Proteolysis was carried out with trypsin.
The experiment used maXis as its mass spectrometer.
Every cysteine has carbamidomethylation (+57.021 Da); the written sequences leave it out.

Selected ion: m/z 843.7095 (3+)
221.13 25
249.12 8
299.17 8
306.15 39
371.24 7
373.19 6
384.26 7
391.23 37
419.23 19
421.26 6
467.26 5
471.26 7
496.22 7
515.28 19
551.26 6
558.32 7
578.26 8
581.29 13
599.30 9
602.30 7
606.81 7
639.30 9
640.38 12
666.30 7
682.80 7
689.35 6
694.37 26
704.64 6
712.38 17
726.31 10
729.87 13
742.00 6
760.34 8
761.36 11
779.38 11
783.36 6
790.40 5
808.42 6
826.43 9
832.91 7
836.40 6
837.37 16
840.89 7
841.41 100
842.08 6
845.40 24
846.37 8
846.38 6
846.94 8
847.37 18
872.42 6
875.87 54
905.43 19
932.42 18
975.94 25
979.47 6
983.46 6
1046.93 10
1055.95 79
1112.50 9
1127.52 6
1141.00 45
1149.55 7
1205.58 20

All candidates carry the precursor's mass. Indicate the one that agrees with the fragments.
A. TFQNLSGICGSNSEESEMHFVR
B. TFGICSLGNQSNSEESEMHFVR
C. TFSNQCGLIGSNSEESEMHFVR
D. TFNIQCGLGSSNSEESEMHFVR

It's B: TFGICSLGNQSNSEESEMHFVR. Tally of matched b and y ions: 8 for A, 19 for B, 9 for C and 8 for D.

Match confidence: secure
Ions assigned: 421.26 -> y3 +FVR; 558.32 -> y4 +H; 689.35 -> y5 +M; 905.43 -> y7 +SE; 682.80 -> y11++; 726.31 -> y12++ +S; 847.37 -> y14++ +NQ; 875.87 -> y15++ +G; 932.42 -> y16++ +L; 975.94 -> y17++ +S; 1055.95 -> y18++ +C; 1112.50 -> y19++ +I; 742.00 -> y19+++; 1141.00 -> y20++ +G; 249.12 -> b2 +TF; 306.15 -> b3 +G; 419.23 -> b4 +I; 666.30 -> b6 +CS; 779.38 -> b7 +L; 836.40 -> b8 +G; 1046.93 -> y18-H2O++; 761.36 -> b7-H2O; 221.13 -> a2; 391.23 -> a4